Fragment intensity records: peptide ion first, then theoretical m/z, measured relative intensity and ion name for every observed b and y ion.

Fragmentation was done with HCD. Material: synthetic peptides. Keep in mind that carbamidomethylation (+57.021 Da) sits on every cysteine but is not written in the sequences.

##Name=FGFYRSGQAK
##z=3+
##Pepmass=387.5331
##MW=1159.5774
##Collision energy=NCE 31
# m/e | Relative | Ion
507.26 | 1000 | y9(2+)
147.11 | 240 | y1
478.75 | 230 | y8(2+)
218.15 | 140 | y2
405.22 | 130 | y7(2+)
205.10 | 90 | b2
809.43 | 80 | y7
490.26 | 60 | y5
646.36 | 40 | y6
323.69 | 20 | y6(2+)
403.23 | 20 | y4

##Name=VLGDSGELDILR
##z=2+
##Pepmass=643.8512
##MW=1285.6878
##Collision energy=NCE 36
# m/e | Relative | Ion
1074.54 | 1000 | y10
902.49 | 500 | y8
401.29 | 360 | y3
213.16 | 270 | b2
815.46 | 230 | y7
629.40 | 220 | y5
175.12 | 200 | y1
516.31 | 130 | y4
1017.52 | 130 | y9
1187.63 | 100 | y11
288.20 | 70 | y2
758.44 | 70 | y6
270.18 | 40 | b3
385.21 | 20 | b4
999.50 | 10 | b10

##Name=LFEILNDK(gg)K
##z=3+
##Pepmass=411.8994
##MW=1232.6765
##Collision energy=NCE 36
# m/e | Relative | Ion
261.16 | 1000 | b2
389.25 | 880 | y2
390.20 | 630 | b3
618.32 | 570 | y4
731.40 | 450 | y5
504.28 | 420 | y3
147.11 | 180 | y1
844.49 | 150 | y6
503.29 | 90 | b4

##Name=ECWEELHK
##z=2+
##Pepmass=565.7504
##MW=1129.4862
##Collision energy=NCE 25
# m/e | Relative | Ion
841.42 | 1000 | y6
290.08 | 578 | b2
655.34 | 578 | y5
501.23 | 438 | y7(2+)
526.30 | 438 | y4
284.17 | 359 | y2
147.11 | 312 | y1
421.21 | 281 | y6(2+)
397.26 | 234 | y3
984.39 | 109 | b7
476.16 | 62 | b3
605.20 | 31 | b4
734.24 | 31 | b5
847.33 | 31 | b6
1001.45 | 31 | y7

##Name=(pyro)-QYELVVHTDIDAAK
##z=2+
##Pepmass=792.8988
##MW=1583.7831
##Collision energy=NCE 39
# m/e | Relative | Ion
404.15 | 1000 | b3
147.11 | 480 | y1
275.10 | 440 | b2
517.23 | 370 | b4
218.15 | 260 | y2
870.43 | 210 | y8
289.19 | 200 | y3
616.30 | 190 | b5
733.37 | 170 | y7
404.21 | 120 | y4
632.33 | 120 | y6
852.43 | 110 | b7
969.50 | 100 | y9
435.72 | 90 | y8(2+)
517.30 | 90 | y5
1296.61 | 80 | b11
426.72 | 60 | b7(2+)
715.37 | 40 | b6
953.47 | 30 | b8
485.25 | 20 | y9(2+)
1181.58 | 20 | b10

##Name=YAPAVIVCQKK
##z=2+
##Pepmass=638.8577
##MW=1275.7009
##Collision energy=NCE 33
# m/e | Relative | Ion
521.81 | 1000 | y9(2+)
775.45 | 360 | y6
874.52 | 280 | y7
662.37 | 250 | y5
1042.61 | 220 | y9
945.55 | 180 | y8
563.30 | 140 | y4
235.11 | 90 | b2
557.33 | 80 | y10(2+)
437.76 | 70 | y7(2+)
473.28 | 60 | y8(2+)
403.20 | 40 | b4
502.27 | 40 | b5
147.11 | 30 | y1
275.21 | 30 | y2
403.27 | 30 | y3
332.16 | 20 | b3